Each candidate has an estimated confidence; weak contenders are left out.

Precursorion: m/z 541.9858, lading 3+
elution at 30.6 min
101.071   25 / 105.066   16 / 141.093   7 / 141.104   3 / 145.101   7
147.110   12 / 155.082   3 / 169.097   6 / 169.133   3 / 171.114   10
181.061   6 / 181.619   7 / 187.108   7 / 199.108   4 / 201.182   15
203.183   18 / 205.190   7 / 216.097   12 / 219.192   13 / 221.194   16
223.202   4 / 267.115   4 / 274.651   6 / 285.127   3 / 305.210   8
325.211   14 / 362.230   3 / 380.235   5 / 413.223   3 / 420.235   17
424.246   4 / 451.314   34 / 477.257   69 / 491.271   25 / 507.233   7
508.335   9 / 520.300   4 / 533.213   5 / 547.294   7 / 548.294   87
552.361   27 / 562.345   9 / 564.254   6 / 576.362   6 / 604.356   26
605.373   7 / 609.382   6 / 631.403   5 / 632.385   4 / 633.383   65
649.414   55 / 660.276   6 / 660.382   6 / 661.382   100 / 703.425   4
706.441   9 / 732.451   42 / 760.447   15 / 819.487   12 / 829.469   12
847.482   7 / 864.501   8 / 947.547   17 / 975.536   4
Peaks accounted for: imm Q at 101.071; internal-VS-H2O at 169.097; internal-PT-CO at 171.114; internal-VS at 187.108; internal-PT at 199.108; internal-SQ at 216.097; intact tag at 305.210; y3++ at 325.211; y4-H2O++ at 380.235; y5-NH3++ at 424.246; y1 at 451.314; b1 at 477.257; a2 at 520.300; b2 at 548.294; y2 at 552.361; y3-H2O at 631.403; y3-NH3 at 632.385; a3 at 633.383; y3 at 649.414; b3 at 661.382; a4 at 732.451; b4 at 760.447; a5 at 819.487; b5-H2O at 829.469; b5 at 847.482; y5 at 864.501; a6 at 947.547; b6 at 975.536
Assignment: (+304.21)-D(+57.02)ALVSQPTK(+304.21)
Assignment confidence: favoured, 75%
Neutral mass: 1622.936 Da

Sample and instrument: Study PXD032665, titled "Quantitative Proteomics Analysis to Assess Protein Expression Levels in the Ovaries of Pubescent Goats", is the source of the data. The sample was taken from Capra hircus. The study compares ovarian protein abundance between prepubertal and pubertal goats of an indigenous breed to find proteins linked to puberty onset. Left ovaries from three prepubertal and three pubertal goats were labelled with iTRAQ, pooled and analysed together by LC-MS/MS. Recorded for this sample: strain: Anhui white goat; material: ovary; itraq mix: prepubertal and pubertal ovaries. Proteolysis was carried out with trypsin. Run on Q Exactive HF.